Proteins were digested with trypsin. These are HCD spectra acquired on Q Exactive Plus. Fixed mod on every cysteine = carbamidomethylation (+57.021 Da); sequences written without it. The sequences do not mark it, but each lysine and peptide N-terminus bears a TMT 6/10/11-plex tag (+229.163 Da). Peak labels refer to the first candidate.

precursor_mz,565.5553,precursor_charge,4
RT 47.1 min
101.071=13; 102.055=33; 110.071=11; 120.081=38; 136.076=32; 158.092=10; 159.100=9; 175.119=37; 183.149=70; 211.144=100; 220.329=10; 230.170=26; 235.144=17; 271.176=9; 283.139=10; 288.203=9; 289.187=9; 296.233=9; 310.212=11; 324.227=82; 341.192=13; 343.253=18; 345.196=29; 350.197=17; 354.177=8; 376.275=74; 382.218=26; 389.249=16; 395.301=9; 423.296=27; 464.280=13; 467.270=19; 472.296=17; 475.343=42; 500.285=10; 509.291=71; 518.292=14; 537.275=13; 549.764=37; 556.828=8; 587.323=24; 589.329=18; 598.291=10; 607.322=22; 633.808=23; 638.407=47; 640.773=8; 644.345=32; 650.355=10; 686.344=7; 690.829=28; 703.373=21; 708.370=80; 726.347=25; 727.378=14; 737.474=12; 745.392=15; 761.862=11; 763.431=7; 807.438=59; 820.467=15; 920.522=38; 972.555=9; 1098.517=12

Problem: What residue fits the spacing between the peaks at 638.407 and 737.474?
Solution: gap=99.067; residue=valine (V); residue mass=99.068

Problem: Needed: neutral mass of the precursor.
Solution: 2258.192 Da, calculated as (m/z − 1.00728) × 4.

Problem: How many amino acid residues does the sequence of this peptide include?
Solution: The peptide is 16 residues long.

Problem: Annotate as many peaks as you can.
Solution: 376.275 -> y(1) +K, 475.343 -> y(2) +V, 638.407 -> y(3) +Y, 737.474 -> y(4) +V, 345.196 -> b(1) +D, 1098.517 -> b(7), 549.764 -> b(7)^2+, 598.291 -> b(8)^2+ +P, 633.808 -> b(9)^2+ +A, 690.829 -> b(10)^2+ +N, 726.347 -> b(11)^2+ +A, 761.862 -> b(12)^2+ +A, 283.139 -> int PAN, 354.177 -> int PANA, 110.071 -> Imm-H, 120.081 -> Imm-F, 136.076 -> Imm-Y, 230.170 -> intact tag

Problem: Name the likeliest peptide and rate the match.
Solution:
- DPHAWFDPANAAVYVK, 0.99

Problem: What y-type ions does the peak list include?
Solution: y1, y2, y3 and y4.

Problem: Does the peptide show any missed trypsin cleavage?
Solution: No, none.